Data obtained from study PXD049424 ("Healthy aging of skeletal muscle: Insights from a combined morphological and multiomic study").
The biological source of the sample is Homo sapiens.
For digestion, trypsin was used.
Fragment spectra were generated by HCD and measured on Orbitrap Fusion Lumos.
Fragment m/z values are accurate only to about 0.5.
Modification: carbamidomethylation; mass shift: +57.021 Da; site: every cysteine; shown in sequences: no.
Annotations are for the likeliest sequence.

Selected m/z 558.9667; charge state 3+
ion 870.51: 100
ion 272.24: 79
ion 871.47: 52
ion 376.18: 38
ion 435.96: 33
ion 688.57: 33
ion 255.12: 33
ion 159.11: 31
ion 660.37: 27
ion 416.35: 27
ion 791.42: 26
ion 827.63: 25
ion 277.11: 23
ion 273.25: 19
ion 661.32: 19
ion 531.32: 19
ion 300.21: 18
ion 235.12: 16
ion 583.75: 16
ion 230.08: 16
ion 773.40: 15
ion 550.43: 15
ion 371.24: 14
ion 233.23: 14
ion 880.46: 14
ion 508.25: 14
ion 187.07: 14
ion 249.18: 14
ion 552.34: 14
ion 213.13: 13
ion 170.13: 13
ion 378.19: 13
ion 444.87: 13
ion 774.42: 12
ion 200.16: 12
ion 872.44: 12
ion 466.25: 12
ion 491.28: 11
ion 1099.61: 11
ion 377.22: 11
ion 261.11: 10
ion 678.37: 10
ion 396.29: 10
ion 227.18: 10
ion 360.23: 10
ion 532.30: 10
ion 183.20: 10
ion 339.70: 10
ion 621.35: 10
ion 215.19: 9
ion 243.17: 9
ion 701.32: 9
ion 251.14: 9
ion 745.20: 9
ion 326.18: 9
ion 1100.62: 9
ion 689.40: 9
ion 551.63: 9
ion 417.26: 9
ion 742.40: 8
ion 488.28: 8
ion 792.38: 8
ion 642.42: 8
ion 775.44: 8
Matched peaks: y_3 (416.35) | y_4 (531.32) | y_5 (660.37) | y_6 (773.40) | y_7 (870.51) | y_7^2 (435.96) | y_9 (1099.61) | y_9^2 (550.43) | y_11^2 (688.57) | y_12^2 (745.20) | b_2 (300.21) | b_8^2 (508.25) | b_10-H2O^2 (621.35) | a_2 (272.24) | immonium W (159.11) | y_3+i (417.26) | y_7+i (871.47) | y_9+i (1100.62)
Candidates:
1. WIFETQPLEDIRK (near certain, 99%)
Mods: none
Elemental formula: C78H119N19O22
Theoretical neutral mass: 1673.8777 Da
Error: +0.3 ppm
Matched intensity: 45%
Cleavages seen: 8 of 12
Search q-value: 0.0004
Protein match: Xin actin-binding repeat-containing protein 2 (XIRP2, A4UGR9)
Residues: 739-751
Measured neutral mass: 1673.878 Da
Order not shown by the fragments: F3-E4, T5-Q6, I11-K13